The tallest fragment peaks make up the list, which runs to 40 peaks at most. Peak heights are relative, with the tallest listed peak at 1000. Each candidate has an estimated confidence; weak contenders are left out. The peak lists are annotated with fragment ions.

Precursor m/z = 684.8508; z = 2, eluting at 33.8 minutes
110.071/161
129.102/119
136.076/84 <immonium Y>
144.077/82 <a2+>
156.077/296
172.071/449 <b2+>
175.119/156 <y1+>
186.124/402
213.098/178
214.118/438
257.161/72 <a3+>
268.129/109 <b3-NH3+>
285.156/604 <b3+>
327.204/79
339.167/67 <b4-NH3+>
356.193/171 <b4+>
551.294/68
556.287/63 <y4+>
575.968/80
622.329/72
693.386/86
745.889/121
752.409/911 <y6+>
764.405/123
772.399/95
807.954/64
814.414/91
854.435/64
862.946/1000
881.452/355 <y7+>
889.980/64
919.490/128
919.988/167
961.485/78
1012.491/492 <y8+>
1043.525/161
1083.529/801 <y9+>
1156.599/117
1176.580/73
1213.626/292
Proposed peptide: NGLAMEPVYAFR isolated at M+1 [0.90]
Molecular formula: C62H94N16O17S; Monoisotopic mass: 1366.6704 Da; Matched intensity: 49%; Neutral mass: 1367.687 Da (M+1 peak)
Another precursor seems to contribute: NVIPHAVRDVADAAAAFSAR (3+), giving 214.12 [b2+], 327.20 [b3+], 551.29 [y5+], 622.33 [y6+], 764.41 [y8+]

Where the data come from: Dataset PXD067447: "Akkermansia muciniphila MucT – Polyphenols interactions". The origin of the sample is Akkermansia muciniphila ATCC BAA-835. Digestion enzyme: trypsin. Data were collected with HCD fragmentation on Orbitrap Exploris 480.